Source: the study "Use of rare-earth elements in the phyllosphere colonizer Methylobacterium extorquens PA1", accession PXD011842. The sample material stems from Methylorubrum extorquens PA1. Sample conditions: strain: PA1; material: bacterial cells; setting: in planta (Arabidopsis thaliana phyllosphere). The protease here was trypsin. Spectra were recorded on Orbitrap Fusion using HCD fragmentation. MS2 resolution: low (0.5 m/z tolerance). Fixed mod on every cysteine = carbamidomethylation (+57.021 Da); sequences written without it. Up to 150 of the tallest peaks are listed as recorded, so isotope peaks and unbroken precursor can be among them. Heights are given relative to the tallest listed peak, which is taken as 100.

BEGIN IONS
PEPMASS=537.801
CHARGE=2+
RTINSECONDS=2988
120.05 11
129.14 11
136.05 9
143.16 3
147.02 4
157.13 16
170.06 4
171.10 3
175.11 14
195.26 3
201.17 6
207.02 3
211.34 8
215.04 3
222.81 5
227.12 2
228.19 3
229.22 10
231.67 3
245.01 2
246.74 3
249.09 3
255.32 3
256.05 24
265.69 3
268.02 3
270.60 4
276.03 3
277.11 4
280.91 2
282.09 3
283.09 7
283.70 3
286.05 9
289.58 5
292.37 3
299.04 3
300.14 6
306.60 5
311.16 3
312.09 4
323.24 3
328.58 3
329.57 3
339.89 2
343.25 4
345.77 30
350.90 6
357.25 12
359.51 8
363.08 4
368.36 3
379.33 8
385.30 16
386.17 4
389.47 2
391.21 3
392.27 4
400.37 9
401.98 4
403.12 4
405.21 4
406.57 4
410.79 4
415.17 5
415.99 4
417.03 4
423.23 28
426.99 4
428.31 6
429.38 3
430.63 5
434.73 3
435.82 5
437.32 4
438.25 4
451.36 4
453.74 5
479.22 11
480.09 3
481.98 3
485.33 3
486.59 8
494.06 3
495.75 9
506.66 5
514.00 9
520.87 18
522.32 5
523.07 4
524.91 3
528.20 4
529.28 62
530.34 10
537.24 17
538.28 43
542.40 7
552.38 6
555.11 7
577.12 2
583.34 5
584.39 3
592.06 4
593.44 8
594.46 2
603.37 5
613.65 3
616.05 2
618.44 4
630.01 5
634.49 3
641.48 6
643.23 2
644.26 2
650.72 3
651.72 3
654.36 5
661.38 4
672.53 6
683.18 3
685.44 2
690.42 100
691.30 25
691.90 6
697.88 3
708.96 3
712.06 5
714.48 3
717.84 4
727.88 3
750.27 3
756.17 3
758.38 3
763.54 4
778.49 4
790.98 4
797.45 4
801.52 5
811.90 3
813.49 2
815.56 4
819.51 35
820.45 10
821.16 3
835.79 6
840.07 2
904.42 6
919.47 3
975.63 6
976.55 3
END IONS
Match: VGVEPAVFTR - 0.99
Molecular formula: C49H79N13O14 | Calculated mass: 1073.5869 Da | Matched intensity: 40% | Bond coverage: 7 of 9 | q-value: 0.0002 | Order not shown by the fragments: V1-G2, F8-T9
Explained peaks: 120.05 = imm F | 129.14 = a2 | 157.13 = b2 | 175.11 = y1 | 228.19 = a3 | 256.05 = b3 | 345.77 = y6(2+) | 357.25 = a4 | 385.30 = b4 | 386.17 = b4+i | 423.23 = y3 | 522.32 = y4 | 529.28 = p-H2O(2+) | 593.44 = y5 | 594.46 = y5+i | 690.42 = y6 | 691.30 = y6+i | 819.51 = y7 | 820.45 = y7+i